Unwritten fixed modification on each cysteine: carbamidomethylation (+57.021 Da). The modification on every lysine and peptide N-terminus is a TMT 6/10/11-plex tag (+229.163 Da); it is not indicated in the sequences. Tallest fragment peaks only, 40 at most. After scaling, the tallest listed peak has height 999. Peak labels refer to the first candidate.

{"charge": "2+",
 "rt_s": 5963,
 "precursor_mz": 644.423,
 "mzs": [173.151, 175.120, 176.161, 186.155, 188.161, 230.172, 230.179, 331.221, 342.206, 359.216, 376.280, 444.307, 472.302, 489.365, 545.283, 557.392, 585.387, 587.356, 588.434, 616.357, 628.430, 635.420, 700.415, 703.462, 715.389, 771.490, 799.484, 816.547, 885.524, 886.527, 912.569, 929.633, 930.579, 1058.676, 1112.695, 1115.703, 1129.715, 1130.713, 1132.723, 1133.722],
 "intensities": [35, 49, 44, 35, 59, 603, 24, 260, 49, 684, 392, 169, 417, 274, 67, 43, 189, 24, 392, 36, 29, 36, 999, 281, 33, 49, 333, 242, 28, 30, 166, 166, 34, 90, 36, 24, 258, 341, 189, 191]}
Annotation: b4+ 700.42 | b1+ 359.22 | tag ion 230.17 | b2+ 472.30 | y3+ 588.43 | y1+ 376.28 | b5+ 799.48 | y4+ 703.46 | y2+ 489.37 | a1+ 331.22 | y5+ 816.55 | b3+ 585.39 | a2+ 444.31 | b6+ 912.57 | y6+ 929.63 | int. IID 342.21 | a5+ 771.49 | a3+ 557.39 | parent-H2O++ 635.42
Interpretation: EIIDVLK (prob. 99%)
Molecular formula: C54[13C]8H108N10[15N]2O16
Calculated monoisotopic mass: 1286.8215 Da
Explained intensity: 78%
Bond coverage: 6 of 6
Protein: Pyrimidine-nucleoside phosphorylase (Dhaf_3447, B8FPN3)
Residues: 255-261
Precursor neutral mass: 1286.831 Da

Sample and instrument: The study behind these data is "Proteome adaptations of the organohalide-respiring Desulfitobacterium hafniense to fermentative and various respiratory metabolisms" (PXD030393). The sample under study is from Desulfitobacterium hafniense DCB-2. Sample conditions: strain: DCB-2; material: cells; extract: OFF-Gel peptide fraction; fraction: 01. The peptides result from digestion with trypsin. MS/MS on Orbitrap Fusion Lumos, fragmentation by HCD.